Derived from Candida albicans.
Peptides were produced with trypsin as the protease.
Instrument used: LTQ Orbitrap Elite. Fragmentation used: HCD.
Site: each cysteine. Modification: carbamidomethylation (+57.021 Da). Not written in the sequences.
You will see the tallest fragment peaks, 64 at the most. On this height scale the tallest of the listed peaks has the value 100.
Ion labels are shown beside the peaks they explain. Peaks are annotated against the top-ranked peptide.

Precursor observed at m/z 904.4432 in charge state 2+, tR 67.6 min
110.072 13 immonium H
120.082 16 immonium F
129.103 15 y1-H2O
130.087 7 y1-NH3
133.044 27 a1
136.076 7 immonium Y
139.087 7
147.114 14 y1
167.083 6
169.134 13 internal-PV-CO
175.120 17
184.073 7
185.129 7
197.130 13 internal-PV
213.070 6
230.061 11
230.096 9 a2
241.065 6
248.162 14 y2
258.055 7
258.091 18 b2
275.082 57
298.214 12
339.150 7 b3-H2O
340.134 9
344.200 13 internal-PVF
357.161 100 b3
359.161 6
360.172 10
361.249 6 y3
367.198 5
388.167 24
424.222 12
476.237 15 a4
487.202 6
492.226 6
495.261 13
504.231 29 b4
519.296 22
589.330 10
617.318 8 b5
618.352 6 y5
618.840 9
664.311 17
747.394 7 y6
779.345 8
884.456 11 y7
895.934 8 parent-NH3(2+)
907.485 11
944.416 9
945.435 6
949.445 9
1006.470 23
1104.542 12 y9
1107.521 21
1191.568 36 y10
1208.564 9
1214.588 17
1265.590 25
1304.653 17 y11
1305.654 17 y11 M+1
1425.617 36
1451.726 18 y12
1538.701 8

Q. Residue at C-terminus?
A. Residue: lysine (K).

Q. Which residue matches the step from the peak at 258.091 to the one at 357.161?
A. The gap comes to 99.070. The residue that fits is valine (V), residue mass 99.068.

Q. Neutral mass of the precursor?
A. 1806.872 Da, found by subtracting 1.00728 from the m/z and multiplying the difference by 2.

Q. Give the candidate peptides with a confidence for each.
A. CPVFISGYHEQELTK
Match confidence: very strong, 99%